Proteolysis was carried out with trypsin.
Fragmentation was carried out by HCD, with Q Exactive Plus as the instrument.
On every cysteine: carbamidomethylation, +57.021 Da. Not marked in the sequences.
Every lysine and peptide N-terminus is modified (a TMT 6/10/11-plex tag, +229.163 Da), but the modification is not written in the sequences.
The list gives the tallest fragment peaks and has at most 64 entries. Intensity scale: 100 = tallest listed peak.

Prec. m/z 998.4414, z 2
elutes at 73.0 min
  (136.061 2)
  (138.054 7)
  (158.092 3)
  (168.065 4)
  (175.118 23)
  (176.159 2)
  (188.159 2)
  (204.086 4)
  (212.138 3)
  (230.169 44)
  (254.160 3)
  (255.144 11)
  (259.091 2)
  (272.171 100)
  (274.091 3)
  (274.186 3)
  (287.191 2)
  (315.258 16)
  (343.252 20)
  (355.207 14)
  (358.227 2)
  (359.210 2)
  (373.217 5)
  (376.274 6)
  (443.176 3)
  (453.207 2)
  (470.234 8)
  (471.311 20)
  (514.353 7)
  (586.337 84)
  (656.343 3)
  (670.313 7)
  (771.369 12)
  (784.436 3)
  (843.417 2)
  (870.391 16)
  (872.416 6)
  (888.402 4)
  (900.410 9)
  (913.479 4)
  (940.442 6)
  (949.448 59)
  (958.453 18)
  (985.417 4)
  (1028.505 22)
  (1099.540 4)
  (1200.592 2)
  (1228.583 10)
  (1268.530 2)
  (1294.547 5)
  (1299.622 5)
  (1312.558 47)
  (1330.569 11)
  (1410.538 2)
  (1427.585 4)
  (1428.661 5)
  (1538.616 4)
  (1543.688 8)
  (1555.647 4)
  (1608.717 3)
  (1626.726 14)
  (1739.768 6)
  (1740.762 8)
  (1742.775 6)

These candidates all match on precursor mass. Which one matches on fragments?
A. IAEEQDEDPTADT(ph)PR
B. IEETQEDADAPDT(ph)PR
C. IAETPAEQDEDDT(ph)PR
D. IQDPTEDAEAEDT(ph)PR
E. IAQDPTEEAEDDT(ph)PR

Best fit: D
Matching b and y ions: 5 for A, 5 for B, 5 for C, 14 for D and 5 for E.

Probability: 0.99
Annotation: y(1)-NH3 (158.092); y(1) (175.118); intact tag (230.169); y(2)-H2O (254.160); y(2)-NH3 (255.144); y(2) (272.171); a(1) (315.258); b(1) (343.252); y(3)-H3PO4 (355.207); internal DPTE (443.176); y(4)-H3PO4 (470.234); b(2) (471.311); b(3) (586.337); y(6)-H3PO4 (670.313); b(5) (784.436); y(8)-H3PO4 (870.391); b(6) (913.479); precursor-H3PO4²⁺ (949.448); y(9)-H3PO4 (985.417); b(7) (1028.505); b(8) (1099.540); a(9) (1200.592); b(9) (1228.583); b(10) (1299.622); y(12)-H3PO4 (1312.558); y(12) (1410.538); y(13)-H3PO4 (1427.585); b(11) (1428.661); b(12) (1543.688); y(14)-H3PO4 (1555.647); b(13)-H3PO4 (1626.726)